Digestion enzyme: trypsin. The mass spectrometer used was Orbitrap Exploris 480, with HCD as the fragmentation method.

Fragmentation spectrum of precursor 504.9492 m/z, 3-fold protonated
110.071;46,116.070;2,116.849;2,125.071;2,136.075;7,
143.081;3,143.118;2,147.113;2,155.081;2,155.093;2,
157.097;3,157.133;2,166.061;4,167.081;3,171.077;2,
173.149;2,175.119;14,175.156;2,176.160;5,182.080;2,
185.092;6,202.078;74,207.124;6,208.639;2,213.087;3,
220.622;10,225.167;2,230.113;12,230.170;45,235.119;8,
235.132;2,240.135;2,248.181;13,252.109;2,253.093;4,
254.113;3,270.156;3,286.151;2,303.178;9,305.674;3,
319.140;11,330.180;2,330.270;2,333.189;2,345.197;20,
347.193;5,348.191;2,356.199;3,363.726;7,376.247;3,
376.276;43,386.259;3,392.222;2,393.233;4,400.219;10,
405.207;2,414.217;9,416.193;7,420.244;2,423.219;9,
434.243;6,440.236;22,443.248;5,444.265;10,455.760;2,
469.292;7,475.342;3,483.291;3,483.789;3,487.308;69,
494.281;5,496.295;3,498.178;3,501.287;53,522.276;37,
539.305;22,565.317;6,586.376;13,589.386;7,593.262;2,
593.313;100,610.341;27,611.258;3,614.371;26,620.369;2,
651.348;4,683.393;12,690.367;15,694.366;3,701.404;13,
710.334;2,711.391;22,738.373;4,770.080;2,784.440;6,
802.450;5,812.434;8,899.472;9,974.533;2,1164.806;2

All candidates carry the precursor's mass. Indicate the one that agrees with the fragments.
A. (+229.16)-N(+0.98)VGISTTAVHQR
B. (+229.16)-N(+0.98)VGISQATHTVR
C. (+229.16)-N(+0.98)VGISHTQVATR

A

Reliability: 99%
Ion assignments: 175.119: y1; 303.178: y2; 440.236: y3; 220.622: y3 2+; 539.305: y4; 270.156: y4 2+; 610.341: y5; 305.674: y5 2+; 711.391: y6; 356.199: y6 2+; 812.434: y7; 899.472: y8; 345.197: b1; 444.265: b2; 501.287: b3; 614.371: b4; 701.404: b5; 802.450: b6; 974.533: b8; 286.151: y2-NH3; 522.276: y4-NH3; 593.313: y5-NH3; 694.366: y6-NH3; 347.193: y6-H2O 2+; 683.393: b5-H2O; 784.440: b6-H2O; 586.376: a4; 157.097: internal VG; 110.071: imm H; 230.170: whole tag